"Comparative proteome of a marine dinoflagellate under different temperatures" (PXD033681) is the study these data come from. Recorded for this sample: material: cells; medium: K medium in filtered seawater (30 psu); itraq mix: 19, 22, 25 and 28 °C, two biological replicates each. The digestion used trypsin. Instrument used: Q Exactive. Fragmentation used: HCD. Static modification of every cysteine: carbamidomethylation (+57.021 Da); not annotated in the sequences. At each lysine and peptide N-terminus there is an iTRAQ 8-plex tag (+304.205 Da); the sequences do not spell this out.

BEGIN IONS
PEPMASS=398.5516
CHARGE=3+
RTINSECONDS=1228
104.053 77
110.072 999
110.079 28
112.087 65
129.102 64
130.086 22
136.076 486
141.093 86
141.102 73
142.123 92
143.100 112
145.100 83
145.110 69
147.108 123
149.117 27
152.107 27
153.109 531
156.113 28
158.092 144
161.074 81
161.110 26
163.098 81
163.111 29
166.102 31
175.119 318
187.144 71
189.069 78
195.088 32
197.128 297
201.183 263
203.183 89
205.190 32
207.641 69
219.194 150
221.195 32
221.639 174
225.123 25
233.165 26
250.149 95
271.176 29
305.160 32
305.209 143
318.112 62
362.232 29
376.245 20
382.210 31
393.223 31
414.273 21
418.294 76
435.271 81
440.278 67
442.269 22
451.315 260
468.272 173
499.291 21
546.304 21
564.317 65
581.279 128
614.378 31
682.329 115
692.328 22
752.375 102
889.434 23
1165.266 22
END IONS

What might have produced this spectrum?
HGMEFLR
Reliability: probable

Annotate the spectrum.
imm(H) (110.072); y1 (175.119); b1 2+ (221.639); y1-NH3 (158.092); y6 (752.375); b2 2+ (250.149); y3 (435.271); imm(M) (104.053); y4 (564.317); imm(R-NH3) (112.087); internal-GME (318.112); y2-NH3 (271.176); b1 (442.269); b2 (499.291); y4-H2O (546.304); a1 (414.273)